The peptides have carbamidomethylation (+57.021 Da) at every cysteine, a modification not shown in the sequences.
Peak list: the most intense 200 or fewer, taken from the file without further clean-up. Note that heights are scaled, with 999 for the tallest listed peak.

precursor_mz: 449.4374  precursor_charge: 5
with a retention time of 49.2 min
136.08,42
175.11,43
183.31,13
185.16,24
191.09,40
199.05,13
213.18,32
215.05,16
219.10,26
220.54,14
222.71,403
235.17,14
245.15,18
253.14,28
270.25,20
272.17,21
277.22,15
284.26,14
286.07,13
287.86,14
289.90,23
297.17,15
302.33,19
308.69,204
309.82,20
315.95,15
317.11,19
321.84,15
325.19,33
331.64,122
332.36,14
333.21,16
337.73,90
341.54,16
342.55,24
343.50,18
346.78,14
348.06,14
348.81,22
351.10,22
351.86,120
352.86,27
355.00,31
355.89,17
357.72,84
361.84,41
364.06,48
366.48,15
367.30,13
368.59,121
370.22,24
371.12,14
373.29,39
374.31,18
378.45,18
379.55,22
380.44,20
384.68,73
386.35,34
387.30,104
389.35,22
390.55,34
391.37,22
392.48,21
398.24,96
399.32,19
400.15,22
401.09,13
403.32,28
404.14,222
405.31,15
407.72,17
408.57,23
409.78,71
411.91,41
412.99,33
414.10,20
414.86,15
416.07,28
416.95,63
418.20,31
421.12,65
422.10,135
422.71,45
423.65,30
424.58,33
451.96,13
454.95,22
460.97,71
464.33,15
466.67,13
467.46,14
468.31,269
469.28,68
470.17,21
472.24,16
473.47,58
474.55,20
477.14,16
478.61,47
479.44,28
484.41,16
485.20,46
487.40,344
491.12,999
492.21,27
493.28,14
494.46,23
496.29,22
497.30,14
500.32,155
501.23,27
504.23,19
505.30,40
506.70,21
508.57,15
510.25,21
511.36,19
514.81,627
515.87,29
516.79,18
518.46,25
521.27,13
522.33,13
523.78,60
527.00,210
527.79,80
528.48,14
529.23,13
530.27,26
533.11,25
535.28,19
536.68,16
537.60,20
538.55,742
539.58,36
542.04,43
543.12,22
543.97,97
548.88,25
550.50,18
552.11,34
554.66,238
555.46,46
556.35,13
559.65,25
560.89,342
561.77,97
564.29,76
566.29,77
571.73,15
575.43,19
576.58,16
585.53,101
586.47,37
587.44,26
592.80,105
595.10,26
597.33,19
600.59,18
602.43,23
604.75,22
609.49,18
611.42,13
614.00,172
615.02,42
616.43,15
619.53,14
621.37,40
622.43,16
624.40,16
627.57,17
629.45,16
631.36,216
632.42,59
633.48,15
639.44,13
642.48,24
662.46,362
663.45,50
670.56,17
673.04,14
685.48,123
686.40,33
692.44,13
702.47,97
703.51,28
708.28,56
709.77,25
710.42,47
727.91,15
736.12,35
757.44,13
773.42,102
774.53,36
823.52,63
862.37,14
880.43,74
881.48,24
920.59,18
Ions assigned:
175.11: y1 +R
222.71: y3^2 +LR
308.69: y5^2 +GD
585.53: y10^2
614.00: y11^2 +G
662.46: y12^2 +P
491.12: y13^3 +F
514.81: y14^3 +A
592.80: y16^3 +YA
468.31: b4
631.36: b5 +Y
702.47: b6 +A
351.86: b6^2
773.42: b7 +A
387.30: b7^2
685.48: b6-NH3
136.08: imm(Y)
469.28: b4 iso1
632.42: b5 iso1
686.40: b6-NH3 iso1
703.51: b6 iso1
774.53: b7 iso1
Best match: KEPLYAAFPGSHLTN[Deamidated]GDLRR (very likely)
Mods: deamidation on N15 | Formula: C100H155N29O30 | Precursor mass error: +0.5 ppm | Explained intensity: 37% | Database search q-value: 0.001

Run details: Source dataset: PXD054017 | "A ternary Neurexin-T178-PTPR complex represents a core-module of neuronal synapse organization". Organisms in this study: Mus musculus and Rattus norvegicus. The sample: material: brain membrane fraction; genotype: NRX3 knockout; treatment: affinity purification with anti-NRX3; method: Orbitrap Elite, CID top10. Protein digestion was performed with trypsin. Peptide fragmentation: CID. The fragment scans are low resolution (about ±0.5 m/z).